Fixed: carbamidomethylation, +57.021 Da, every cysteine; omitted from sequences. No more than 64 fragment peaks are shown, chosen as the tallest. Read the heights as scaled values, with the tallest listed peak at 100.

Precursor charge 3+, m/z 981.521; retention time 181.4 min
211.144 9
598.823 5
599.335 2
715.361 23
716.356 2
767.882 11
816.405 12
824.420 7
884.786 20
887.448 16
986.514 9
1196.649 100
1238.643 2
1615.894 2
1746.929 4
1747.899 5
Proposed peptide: FINTM(ox)TQKPTVEQLVPLVATPDQDLK [high]
Modified residues: oxidation on M5; Molecular formula: C131H216N32O42S; Calculated monoisotopic mass: 2941.5471 Da; Species: Pseudomonas putida; Order taken from the database: F1-Q13, P16-L17, P21-K26
Ions assigned: int PL at 211.14 | y11++ at 598.82 | y6+ at 715.36 | b13++ at 767.88 | y7+ at 816.41 | b14++ at 824.42 | y8+ at 887.45 | y9+ at 986.51 | y11+ at 1196.65 | b15+ at 1746.93

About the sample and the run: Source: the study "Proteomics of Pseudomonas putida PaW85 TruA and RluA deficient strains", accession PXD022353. Species sampled: Pseudomonas putida KT2440. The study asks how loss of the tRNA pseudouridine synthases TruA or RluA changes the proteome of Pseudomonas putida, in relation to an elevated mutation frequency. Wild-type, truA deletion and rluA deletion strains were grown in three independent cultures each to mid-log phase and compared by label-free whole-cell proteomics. Recorded for this sample: strain: PaW85 (KT2440 isogenic); material: whole cells; genotype: rluA deletion; medium: M9 glucose + casamino acids; time: mid-log phase. The protease used was trypsin. The instrument in this experiment was LTQ Orbitrap XL.